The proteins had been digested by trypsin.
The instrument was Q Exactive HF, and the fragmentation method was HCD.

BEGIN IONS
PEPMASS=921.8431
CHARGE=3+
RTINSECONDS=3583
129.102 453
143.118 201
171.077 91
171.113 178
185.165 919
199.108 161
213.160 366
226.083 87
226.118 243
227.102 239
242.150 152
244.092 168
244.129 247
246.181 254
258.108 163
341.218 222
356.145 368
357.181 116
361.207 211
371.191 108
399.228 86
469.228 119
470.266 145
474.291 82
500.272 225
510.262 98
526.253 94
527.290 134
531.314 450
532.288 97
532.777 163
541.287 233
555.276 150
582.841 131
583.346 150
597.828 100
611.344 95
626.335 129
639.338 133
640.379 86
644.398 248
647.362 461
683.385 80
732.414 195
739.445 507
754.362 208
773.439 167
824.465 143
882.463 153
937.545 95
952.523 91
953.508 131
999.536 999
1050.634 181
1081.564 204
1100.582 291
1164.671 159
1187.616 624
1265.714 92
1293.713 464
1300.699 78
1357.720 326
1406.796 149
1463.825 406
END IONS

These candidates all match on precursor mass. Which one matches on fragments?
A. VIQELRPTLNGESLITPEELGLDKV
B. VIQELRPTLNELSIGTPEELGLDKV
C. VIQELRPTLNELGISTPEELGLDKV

Chosen: C (VIQELRPTLNELGISTPEELGLDKV). b and y ion matches: 19 for A, 22 for B and 26 for C.

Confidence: 0.99
Peaks accounted for:
y9 999.536
a2 185.165
y11 1187.616
b6 739.445
b11 1293.713
b11++ 647.362
y5 531.314
b13 1463.825
internal PEE 356.145
b2 213.160
y13 1357.720
y10 1100.582
y2 246.181
y6 644.398
internal DK 244.129
internal PE 227.102
y9++ 500.272
b3 341.218
y3 361.207
internal LG-CO 143.118
b13++ 732.414
b9 1050.634
internal LG 171.113
internal NE 244.092
y7 773.439
internal QE 258.108
internal PT 199.108
b10 1164.671
internal IQ 242.150
internal PTLNE 555.276
b5 583.346
b12 1406.796
b4 470.266
internal QELR 527.290
internal PEELGL 639.338
b10++ 582.841
internal PEEL 469.228
internal IQE 371.191
b8 937.545
internal PEELG 526.253
a11 1265.714
internal NE-H2O 226.083
y4 474.291
y12 1300.699